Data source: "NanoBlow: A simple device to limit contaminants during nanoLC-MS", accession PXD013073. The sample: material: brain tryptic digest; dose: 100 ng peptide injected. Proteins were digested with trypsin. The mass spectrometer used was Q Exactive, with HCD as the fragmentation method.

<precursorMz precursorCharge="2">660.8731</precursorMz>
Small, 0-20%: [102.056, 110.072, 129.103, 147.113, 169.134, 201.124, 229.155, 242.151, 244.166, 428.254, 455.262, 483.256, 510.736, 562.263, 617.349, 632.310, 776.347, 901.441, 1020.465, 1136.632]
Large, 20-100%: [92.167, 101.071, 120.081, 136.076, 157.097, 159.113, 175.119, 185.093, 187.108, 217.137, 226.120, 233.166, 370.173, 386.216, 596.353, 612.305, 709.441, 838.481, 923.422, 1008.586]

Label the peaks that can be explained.
596.35 y5; 101.07 immonium Q; 1008.59 y9; 838.48 y7; 709.44 y6; 157.10 a2; 386.22 y3; 175.12 y1; 185.09 b2; 370.17 b4; 226.12 internal PQ; 612.31 b6; 617.35 y11++; 1136.63 y10; 455.26 a5; 102.06 immonium E; 483.26 b5

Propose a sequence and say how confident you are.
SPQGLELPLPNR, secure, 99%

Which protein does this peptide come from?
Ankyrin-2 (Ank2, Q8C8R3), residues 2364 to 2375.